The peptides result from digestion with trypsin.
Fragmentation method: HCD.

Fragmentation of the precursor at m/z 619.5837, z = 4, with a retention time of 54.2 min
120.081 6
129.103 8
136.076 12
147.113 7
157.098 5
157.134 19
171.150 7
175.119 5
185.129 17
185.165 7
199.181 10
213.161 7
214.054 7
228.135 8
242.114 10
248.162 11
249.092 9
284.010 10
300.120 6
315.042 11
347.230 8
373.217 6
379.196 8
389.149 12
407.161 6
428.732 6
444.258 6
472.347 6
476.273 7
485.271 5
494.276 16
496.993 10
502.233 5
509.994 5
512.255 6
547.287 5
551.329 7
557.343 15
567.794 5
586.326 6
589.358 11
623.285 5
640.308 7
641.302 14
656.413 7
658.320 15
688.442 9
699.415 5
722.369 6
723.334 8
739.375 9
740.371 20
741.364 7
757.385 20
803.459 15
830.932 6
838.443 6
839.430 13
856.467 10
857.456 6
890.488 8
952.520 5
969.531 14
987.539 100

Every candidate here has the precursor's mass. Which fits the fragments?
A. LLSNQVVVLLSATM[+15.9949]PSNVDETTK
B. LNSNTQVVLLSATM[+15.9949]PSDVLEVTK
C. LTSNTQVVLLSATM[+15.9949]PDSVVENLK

B fits best. Matching the b and y ions to the spectrum gives 2 for A, 15 for B and 1 for C.

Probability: 0.99
Ions assigned:
y1: 147.113
y2: 248.162
y3: 347.230
y4: 476.273
y5: 589.358
y7: 803.459
y8: 890.488
y9: 987.539
y9 2+: 494.276
y10 2+: 567.794
b2: 228.135
b6: 658.320
b7: 757.385
b8: 856.467
b9: 969.531
y1-H2O: 129.103
y9-H2O 2+: 485.271
b5-H2O: 512.255
b6-H2O: 640.308
b7-H2O: 739.375
b7-NH3: 740.371
b8-H2O: 838.443
b8-NH3: 839.430
b9-NH3: 952.520
int VL-CO: 185.165
int VL: 213.161
int TM[+15.9949]: 249.092
int PSD: 300.120
int SATM[+15.9949]: 407.161